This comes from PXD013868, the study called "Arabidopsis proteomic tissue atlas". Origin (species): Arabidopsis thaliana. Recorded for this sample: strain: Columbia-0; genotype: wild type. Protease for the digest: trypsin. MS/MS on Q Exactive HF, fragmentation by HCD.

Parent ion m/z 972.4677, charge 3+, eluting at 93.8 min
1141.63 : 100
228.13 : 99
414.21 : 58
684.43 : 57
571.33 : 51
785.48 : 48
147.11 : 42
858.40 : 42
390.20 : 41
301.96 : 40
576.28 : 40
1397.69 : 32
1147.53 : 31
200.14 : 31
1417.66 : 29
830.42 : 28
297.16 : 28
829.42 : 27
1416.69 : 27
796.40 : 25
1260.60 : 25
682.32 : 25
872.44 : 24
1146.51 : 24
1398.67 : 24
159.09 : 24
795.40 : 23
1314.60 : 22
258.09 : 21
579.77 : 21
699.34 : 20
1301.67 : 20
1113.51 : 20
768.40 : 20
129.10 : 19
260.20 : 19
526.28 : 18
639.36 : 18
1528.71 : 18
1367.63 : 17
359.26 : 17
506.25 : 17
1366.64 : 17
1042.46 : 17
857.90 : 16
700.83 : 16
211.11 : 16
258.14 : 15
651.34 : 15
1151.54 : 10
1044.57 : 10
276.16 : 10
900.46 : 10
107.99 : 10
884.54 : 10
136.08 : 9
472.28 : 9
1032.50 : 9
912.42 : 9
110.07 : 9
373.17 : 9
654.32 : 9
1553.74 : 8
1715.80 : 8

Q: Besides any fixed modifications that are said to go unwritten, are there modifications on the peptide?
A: Yes, the peptide has oxidation on M9, carbamidomethylation on C14 and carbamidomethylation on C16.

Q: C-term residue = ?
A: That is lysine (K).

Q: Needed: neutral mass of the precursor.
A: 2914.381 Da, where the mass equals 3 times (m/z − 1.00728).

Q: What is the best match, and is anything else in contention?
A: QHFILEENM[+15.9949]LEVDC[+57.0215]PC[+57.0215]VTPEVVLK (confident, 99%)

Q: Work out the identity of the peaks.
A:
1141.63: y10
684.43: y6
785.48: y7
147.11: y1
1416.69: y12
1398.67: y12-H2O
579.77: b9++
1301.67: y11
768.40: b6
129.10: y1-H2O
260.20: y2
526.28: b4
639.36: b5
359.26: y3
506.25: b8++
700.83: b11++
651.34: y11++
1044.57: y9
884.54: y8
110.07: H immonium

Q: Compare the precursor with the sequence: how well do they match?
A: Compared with the calculated m/z (972.4711), the error amounts to -3.5 ppm.

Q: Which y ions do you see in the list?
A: y1, y2, y3, y6, y7, y8, y9, y10, y11 and y12.